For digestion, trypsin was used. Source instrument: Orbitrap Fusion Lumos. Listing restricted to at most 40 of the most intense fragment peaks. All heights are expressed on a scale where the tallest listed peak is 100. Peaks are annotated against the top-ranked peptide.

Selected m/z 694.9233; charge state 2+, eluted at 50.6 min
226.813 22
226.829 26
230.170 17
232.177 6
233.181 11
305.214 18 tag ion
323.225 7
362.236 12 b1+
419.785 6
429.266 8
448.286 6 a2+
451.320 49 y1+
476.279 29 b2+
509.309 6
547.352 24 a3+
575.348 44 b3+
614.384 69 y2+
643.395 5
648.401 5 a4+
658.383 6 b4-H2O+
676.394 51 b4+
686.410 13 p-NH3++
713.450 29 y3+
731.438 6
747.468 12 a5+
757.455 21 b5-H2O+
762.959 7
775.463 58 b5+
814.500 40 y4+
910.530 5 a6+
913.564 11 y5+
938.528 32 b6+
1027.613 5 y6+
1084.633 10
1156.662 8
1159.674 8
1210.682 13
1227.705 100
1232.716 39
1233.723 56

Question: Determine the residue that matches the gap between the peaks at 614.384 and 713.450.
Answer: The difference is 99.066, which corresponds to valine (V), residue mass 99.068.

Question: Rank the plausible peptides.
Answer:
  [+304.2071]-GNVTVYK[+304.2071] - confident